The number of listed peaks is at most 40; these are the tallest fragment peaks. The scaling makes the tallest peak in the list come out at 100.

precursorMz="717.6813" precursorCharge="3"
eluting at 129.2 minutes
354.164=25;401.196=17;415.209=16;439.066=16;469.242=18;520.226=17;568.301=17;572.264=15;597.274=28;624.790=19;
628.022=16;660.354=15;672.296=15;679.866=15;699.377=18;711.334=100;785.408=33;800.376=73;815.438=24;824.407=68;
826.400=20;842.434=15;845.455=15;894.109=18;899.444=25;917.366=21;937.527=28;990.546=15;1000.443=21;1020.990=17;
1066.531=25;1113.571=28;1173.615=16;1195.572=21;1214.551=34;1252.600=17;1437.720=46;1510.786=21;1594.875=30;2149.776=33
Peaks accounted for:
- y6, 711.334
- y7 +I, 824.407
- y9 +EL, 1066.531
- y10 +E, 1195.572
- y11 +G, 1252.600
- b5, 572.264
- b7 +VE, 800.376
- b8 +V, 899.444
- b11 +GEE, 1214.551
Sequence: NSEQIVEVGEELINEYASK - high, 90%
Mods: none | Calculated monoisotopic mass: 2150.0379 Da | Intensity explained: 37% | Bond coverage: 8 of 18 | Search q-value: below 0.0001 | Stretches of unproven order: N1-I5, V6-E7, N14-K19

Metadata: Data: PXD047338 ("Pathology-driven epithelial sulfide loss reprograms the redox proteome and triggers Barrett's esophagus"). In terms of species, the sample is from Homo sapiens. Sample conditions: material: esophageal biopsy. The enzyme used for digestion was trypsin. Instrument for these spectra: timsTOF Pro 2.